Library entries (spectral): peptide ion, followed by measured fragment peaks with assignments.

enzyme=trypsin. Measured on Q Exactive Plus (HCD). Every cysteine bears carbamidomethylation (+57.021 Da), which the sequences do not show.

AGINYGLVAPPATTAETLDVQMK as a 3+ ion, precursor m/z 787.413
```text
101.072:256 <a2>
102.055:217 <immonium E>
110.072:184
120.081:1000
129.102:402 <y1-18>
130.086:390 <y1-17>
136.076:335 <immonium Y>
141.102:346
143.118:288
145.097:262
147.113:560 <y1>
155.082:156
159.092:180
163.165:100
169.097:287
169.133:141
171.113:376
173.092:195
175.119:339
183.114:175
185.092:135
187.144:105
195.114:121
201.087:152
201.123:325
213.088:107
213.160:159
215.138:123
225.157:208
228.135:623
229.118:119
242.150:201 <b3>
244.165:151
250.119:233
256.129:125
261.156:127
266.149:471 <internal APP>
270.181:210 <internal GLV>
278.113:333
278.153:446 <y2>
329.185:116
330.171:146 <internal TLD>
335.136:242 <internal NYG>
341.219:267 <internal GLVA>
343.163:248 <internal DVQ>
349.187:434
356.192:208 <b4>
367.197:274 <y6^2+>
388.203:159 <y3-18>
389.184:247 <y3-17>
391.201:116 <internal INY>
406.211:306 <y3>
429.241:124
432.225:196
450.234:139
468.036:113
500.184:130
505.281:284 <y4>
519.251:151 <b5>
521.270:213
531.259:142
559.252:207 <b6-17>
567.657:116
586.317:500
620.308:322 <y5>
661.383:142
668.323:177
672.338:187 <b7-17>
694.810:138
733.385:508 <y6>
742.360:151 <y14-18^2+>
743.383:159
751.375:285 <y14^2+>
752.387:183
772.413:145
789.424:135
805.400:183
832.463:126
834.436:392 <y7>
842.445:212 <b9-17>
859.476:202 <b9>
876.419:209
945.475:176 <y8-18>
963.473:361 <y8>
1034.530:161 <y9>
1091.548:126
1136.555:153 <y22-17^2+>
1782.475:138
```
How sure: 99%

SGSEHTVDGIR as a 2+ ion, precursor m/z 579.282
```text
101.072:53
102.056:60 <immonium E>
106.335:33
110.072:1000 <immonium H>
115.087:177
116.071:48
116.370:28
117.066:67 <a2>
126.055:30
127.087:64
129.103:66
135.413:32
143.118:47 <internal GI-28>
145.061:218 <b2>
147.113:70
155.081:65
156.078:41
158.093:143 <y1-17>
164.126:31
167.118:30
171.076:33
171.113:61 <internal GI>
175.119:504 <y1>
186.089:36
189.086:34 <internal SE-28>
198.124:70
199.071:72 <internal SE-18>
204.098:53 <a3>
214.083:208 <b3-18>
217.081:57 <internal SE>
221.104:77 <internal HT-18>
226.118:94
232.093:222 <b3>
235.107:81
239.114:86 <internal HT>
246.182:47
249.098:58 <internal EH-18>
267.109:143 <internal EH>
306.120:46
310.185:50
328.200:42 <y3-17>
333.143:40
334.176:84
336.133:41
343.126:68 <b4-18>
345.225:955 <y3>
375.711:48
390.210:166 <y7-18^2+>
399.216:235 <y7^2+>
452.187:41
453.207:52 <internal HTVD>
460.252:187 <y4>
470.201:179 <a5>
489.246:46
498.193:151 <b5>
507.255:69 <y9^2+>
554.304:60
555.311:60
559.322:381 <y5>
570.274:111 <prec-18^2+>
599.246:86 <b6>
652.361:77
660.369:689 <y6>
670.352:33
748.407:85
748.536:43
749.413:119
750.414:140
779.410:70 <y7-18>
795.333:49 <b8-18>
797.431:338 <y7>
813.339:69 <b8>
870.365:73 <b9>
908.448:41
926.472:50 <y8>
```
How sure: 99%